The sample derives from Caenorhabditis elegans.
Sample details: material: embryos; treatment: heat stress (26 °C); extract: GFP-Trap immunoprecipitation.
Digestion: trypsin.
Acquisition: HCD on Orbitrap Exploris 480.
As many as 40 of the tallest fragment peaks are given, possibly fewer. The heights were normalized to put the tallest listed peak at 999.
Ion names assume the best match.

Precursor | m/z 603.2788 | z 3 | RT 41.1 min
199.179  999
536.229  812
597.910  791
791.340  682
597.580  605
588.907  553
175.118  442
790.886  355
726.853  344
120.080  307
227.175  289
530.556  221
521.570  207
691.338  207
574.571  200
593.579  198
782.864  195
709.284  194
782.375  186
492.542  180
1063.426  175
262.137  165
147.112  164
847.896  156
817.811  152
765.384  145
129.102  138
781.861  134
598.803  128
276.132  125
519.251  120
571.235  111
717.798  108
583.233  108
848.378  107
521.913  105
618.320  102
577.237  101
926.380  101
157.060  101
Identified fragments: 147.112 -> y1 +K | 262.137 -> y2 +D | 519.251 -> y4 +WA | 926.380 -> y7 +YED | 1063.426 -> y8 +H | 717.798 -> y11++ +QNE | 791.340 -> y12++ +F | 227.175 -> b2 +LL | 129.102 -> y1-H2O | 709.284 -> y11-NH3++ | 199.179 -> a2 | 120.080 -> F immonium
Proposed sequence: LLFQNEHYEDWADK
Estimated confidence: 90%
Elemental formula: C83H114N20O26
Calculated mass: 1806.8213 Da
Precursor mass error: -3.7 ppm
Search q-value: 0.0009
Protein match: DEP domain-containing protein (depd-5, A0ACB1G5X2)
Location: 367-380
Protein's organism: Caenorhabditis elegans
Neutral mass: 1806.815 Da
Order not fixed by the main ion series: Q4-E6, Y8-D10, W11-A12